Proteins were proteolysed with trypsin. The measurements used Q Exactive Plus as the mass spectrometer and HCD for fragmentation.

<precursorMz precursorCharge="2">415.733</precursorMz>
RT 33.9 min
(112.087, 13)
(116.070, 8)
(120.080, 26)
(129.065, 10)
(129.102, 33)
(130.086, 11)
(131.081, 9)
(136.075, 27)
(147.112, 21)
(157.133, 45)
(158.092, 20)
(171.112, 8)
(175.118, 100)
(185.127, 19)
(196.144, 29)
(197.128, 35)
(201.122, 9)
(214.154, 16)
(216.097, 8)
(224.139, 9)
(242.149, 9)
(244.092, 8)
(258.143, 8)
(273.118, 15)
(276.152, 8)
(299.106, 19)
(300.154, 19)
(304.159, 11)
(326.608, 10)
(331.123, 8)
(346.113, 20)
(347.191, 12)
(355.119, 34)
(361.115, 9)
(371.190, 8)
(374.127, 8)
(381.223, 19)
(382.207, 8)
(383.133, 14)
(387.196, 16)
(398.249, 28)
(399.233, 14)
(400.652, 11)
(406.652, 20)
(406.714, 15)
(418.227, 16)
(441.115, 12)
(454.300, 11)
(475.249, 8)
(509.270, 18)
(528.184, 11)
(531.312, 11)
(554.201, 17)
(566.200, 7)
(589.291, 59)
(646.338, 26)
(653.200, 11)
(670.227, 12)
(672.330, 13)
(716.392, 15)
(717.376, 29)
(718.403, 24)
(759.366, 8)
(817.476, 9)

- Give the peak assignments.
  y1-H2O 129.102, y1-NH3 130.086, y1 147.112, a2 157.133, b2 185.127, y2-H2O 258.143, y2 276.152, b3 300.154, y3 347.191, int. ADIA 371.190, y4 418.227, y5 531.312, y6 646.338, y7 717.376

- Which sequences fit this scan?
  LADIAAEK
Probability correct: 99%

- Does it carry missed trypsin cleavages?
  There are none.

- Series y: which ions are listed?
  y1, y2, y3, y4, y5, y6 and y7.